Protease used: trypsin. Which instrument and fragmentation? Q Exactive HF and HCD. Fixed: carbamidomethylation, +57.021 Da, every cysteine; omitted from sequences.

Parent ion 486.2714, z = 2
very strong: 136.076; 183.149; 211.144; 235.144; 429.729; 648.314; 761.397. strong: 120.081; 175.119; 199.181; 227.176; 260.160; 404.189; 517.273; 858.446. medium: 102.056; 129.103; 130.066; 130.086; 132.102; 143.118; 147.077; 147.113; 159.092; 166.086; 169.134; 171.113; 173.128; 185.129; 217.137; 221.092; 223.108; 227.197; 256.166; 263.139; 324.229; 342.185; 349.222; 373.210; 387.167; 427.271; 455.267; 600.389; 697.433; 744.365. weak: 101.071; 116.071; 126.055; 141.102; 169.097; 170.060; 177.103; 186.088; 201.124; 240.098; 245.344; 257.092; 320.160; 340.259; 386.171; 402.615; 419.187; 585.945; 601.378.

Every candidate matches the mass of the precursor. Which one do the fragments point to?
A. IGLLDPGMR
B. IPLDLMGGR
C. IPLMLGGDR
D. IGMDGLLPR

C (IPLMLGGDR). The counts of b and y ions that match are 4 for A, 7 for B, 10 for C and 4 for D.

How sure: 99%
What each peak is:
183.149,a2
648.314,y6
211.144,b2
429.729,y8^2
761.397,y7
517.273,y5
404.189,y4
858.446,y8
175.119,y1
342.185,internal PLM
171.113,internal LG
143.118,internal LG-28
455.267,b4
324.229,b3
427.271,a4
744.365,y7-17